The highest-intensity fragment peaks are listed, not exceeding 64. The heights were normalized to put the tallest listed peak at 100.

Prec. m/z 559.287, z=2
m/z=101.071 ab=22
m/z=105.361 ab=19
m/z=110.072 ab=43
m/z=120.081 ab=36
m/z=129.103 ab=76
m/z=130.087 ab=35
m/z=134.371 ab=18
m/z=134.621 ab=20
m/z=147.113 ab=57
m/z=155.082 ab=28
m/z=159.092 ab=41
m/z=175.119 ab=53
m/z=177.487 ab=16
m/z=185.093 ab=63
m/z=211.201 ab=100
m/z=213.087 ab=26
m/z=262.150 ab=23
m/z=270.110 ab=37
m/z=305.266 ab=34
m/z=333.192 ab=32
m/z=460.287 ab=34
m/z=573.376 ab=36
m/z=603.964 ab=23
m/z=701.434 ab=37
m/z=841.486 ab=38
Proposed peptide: DPGM(ox)QIVVSR
Match probability: 99%
Lower-ranked matches: none
Mods: oxidation on M4
Formula: C46H80N14O16S
Theoretical neutral mass: 1116.5597 Da
Matched intensity: 39%
Cleavages seen: 7 of 9
From protein: AraC family transcriptional regulator (PHG197, Q7WXD7)
Taxon: Cupriavidus necator
Observed mass: 1116.559 Da
Order not fixed by the main ion series: D1-P2
Fragment assignments:
185.093	a2
175.119	y1
841.486	y8-64
270.110	b3
701.434	y6
573.376	y5
460.287	y4
213.087	b2
262.150	y2
101.071	imm Q

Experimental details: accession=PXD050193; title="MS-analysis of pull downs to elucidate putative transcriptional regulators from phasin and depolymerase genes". Sample origin: Cupriavidus necator H16. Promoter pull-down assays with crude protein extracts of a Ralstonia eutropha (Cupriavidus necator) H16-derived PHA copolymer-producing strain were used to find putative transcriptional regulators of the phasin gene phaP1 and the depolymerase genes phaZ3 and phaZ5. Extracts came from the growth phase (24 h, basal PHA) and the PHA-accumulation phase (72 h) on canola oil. Sample details: strain: Re2058/pCB113 (derived from H16); material: promoter pull-down eluate from crude protein extract; medium: mineral salts medium with canola oil and urea; treatment: promoter DNA pull-down. Protease for the digest: trypsin. Mass spectrometer used: Q Exactive HF. The peak lists were processed by MaxQuant, which moves fragments of known charge to their 1+ m/z.